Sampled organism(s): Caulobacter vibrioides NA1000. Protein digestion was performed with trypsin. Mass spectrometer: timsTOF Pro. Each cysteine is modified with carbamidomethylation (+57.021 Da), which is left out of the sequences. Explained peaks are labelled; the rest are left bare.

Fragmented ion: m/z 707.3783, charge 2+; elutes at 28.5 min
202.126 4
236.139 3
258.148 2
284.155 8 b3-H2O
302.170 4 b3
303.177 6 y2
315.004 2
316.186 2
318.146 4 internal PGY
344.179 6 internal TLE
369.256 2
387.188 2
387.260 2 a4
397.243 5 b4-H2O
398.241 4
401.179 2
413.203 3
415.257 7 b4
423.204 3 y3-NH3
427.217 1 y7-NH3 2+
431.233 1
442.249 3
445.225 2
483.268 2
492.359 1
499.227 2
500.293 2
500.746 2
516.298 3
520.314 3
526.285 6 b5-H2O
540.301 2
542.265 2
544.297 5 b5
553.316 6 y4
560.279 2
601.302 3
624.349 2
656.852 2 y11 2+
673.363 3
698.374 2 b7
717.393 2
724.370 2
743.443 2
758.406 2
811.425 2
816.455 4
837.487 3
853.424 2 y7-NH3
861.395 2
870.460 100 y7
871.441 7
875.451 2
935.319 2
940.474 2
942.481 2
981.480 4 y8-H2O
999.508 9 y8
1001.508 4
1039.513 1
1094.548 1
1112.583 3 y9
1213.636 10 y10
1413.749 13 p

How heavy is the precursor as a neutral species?
From (m/z − 1.00728) × 2 we get 1412.742 Da.

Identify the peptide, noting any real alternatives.
TVTLEPGYLHQR [99%]

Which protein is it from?
DUF2490 domain-containing protein (CCNA_01347, A0A0H3C723), residues 209 to 220.

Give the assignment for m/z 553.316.
Peak at m/z 553.316, assigned y4: the last 4 residues (LHQR), charge 1+.